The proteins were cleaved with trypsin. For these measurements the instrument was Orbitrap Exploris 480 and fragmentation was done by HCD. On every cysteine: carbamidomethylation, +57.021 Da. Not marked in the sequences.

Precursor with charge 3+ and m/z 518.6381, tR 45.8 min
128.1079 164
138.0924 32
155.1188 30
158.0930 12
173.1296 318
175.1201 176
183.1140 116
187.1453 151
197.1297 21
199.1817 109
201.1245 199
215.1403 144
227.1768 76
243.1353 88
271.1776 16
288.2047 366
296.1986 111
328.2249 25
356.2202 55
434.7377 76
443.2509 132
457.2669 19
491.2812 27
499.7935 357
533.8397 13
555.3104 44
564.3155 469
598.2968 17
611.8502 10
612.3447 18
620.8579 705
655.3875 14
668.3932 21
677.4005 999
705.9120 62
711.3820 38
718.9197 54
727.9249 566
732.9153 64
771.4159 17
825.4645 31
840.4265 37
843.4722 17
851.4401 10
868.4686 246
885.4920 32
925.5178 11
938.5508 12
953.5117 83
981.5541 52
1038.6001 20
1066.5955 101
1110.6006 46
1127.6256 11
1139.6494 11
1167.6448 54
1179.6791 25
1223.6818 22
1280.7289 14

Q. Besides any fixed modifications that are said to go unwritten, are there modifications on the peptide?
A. No, none to report.

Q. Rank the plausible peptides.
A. VTLLELPNRTEIR (confident)

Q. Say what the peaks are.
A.
175.1201  y1
288.2047  y2
885.4920  y7
443.2509  y7(2+)
499.7935  y8(2+)
1127.6256  y9
564.3155  y9(2+)
620.8579  y10(2+)
677.4005  y11(2+)
727.9249  y12(2+)
201.1245  b2
158.0930  y1-NH3
271.1776  y2-NH3
771.4159  y6-NH3
868.4686  y7-NH3
434.7377  y7-NH3(2+)
981.5541  y8-NH3
491.2812  y8-NH3(2+)
1110.6006  y9-NH3
555.3104  y9-H2O(2+)
1223.6818  y10-NH3
611.8502  y10-H2O(2+)
612.3447  y10-NH3(2+)
668.3932  y11-H2O(2+)
718.9197  y12-H2O(2+)
183.1140  b2-H2O
296.1986  b3-H2O
173.1296  a2
187.1453  int. TL-CO
197.1297  int. TL-H2O
199.1817  int. LL-CO
215.1403  int. TL
227.1768  int. LL
243.1353  int. LE
328.2249  int. TLL
356.2202  int. LLE
457.2669  int. TLLE
598.2968  int. PNRTE
711.3820  int. PNRTEI

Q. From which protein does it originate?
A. Eukaryotic translation initiation factor 3 subunit B (LOC113494682, A0A7E5VL21), residues 370 to 382.

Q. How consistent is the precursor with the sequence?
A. A theoretical m/z of 518.6385 puts the error at -0.8 ppm.

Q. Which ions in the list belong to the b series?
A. b2.